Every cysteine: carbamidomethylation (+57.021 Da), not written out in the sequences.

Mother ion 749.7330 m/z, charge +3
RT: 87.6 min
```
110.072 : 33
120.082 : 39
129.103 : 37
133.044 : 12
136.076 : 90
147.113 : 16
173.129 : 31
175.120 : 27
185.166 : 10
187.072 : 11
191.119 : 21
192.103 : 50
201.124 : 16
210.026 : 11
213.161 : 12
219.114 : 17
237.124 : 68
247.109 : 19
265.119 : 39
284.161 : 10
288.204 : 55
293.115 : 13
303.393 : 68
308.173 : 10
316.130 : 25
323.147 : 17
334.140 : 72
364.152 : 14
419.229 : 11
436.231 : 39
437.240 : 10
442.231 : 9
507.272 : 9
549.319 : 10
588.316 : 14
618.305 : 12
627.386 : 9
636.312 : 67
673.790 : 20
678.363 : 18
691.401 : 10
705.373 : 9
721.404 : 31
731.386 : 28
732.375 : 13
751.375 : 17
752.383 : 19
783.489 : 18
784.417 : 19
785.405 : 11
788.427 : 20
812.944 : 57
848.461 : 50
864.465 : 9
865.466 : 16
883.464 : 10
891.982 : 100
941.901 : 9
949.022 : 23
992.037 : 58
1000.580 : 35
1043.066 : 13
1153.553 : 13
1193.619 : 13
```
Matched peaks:
* 175.12 = y1
* 288.20 = y2
* 627.39 = y5
* 783.49 = y6
* 691.40 = y12(2+)
* 812.94 = y15(2+)
* 848.46 = y16(2+)
* 891.98 = y17(2+)
* 992.04 = y19(2+)
* 265.12 = b2
* 883.46 = y17-NH3(2+)
* 247.11 = b2-H2O
* 334.14 = b3-H2O
* 237.12 = a2
* 173.13 = internal SL-CO
* 187.07 = internal GE
* 201.12 = internal SL
* 136.08 = immonium Y
Plausible peptides:
1. YTSLSAGGENLAGKDRPLEIR: high, 99%
Chemical formula: C96H159N29O33
Matched intensity: 44%
Bonds covered: 9 of 20
From protein: Heat shock protein 75 kDa, mitochondrial (Trap1, A1Z6L9)
Protein positions: 107-127
Protein's organism: Drosophila melanogaster
Precursor neutral mass: 2246.177 Da

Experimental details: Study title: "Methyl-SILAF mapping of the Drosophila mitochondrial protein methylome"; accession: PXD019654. Source organism: Drosophila melanogaster. Digestion protease: trypsin. Note that fragmentation was by HCD.